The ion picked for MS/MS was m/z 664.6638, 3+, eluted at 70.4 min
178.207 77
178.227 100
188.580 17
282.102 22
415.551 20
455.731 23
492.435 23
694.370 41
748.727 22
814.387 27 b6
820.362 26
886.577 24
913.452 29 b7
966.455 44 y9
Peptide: SSK[GG]AYYVLSDAAM[Oxidation]SLQK (low)

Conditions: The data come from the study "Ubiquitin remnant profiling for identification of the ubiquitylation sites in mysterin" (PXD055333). Organism: Homo sapiens. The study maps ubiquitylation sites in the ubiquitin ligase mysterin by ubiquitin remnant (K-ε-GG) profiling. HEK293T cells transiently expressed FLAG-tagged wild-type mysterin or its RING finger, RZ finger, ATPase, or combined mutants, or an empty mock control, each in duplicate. Conditions of this sample: strain: HEK293T; material: cells; extract: K-ε-GG ubiquitin remnant peptide enrichment. Enzymatic digestion was performed using trypsin. Peptides were fragmented with HCD and the spectra were recorded on Orbitrap Fusion Lumos.